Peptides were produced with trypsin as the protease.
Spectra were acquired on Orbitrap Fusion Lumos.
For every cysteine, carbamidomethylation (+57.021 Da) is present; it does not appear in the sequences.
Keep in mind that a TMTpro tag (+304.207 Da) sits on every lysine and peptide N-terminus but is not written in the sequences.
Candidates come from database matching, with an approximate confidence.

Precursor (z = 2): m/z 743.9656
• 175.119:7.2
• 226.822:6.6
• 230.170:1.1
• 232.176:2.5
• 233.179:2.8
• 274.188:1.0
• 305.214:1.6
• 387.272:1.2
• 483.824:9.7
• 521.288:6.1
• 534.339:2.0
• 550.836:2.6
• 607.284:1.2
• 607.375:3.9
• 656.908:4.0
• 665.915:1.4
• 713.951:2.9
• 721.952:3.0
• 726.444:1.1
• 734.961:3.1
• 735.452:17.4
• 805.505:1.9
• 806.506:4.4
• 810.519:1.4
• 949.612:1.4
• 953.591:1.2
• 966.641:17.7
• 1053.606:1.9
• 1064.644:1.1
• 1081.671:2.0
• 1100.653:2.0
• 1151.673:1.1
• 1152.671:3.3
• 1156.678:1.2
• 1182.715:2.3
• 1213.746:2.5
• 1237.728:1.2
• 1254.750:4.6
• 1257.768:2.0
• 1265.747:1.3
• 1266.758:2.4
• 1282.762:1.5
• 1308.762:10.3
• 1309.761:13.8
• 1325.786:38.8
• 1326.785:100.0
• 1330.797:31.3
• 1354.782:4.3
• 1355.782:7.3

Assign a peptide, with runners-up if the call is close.
* TDKFIVR	almost certain

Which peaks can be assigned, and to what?
966.64  y5
735.45  p-NH3++
483.82  y5++
175.12  y1
521.29  b2
656.91  b6++
607.38  b5++
734.96  p-H2O++
550.84  b4++
1213.75  b5
534.34  y4
1081.67  y6
1100.65  b4
305.21  cleaved tag
949.61  y5-NH3
953.59  b3
387.27  y3
1064.64  y6-NH3
274.19  y2

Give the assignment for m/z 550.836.
It is b4++ at m/z 550.836: the first 4 residues (TDKF), charge 2+.

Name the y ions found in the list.
y1, y2, y3, y4, y5 and y6.

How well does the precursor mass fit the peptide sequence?
We calculate m/z 743.9655, so the error is +0.1 ppm.

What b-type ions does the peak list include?
b2, b3, b4, b5 and b6.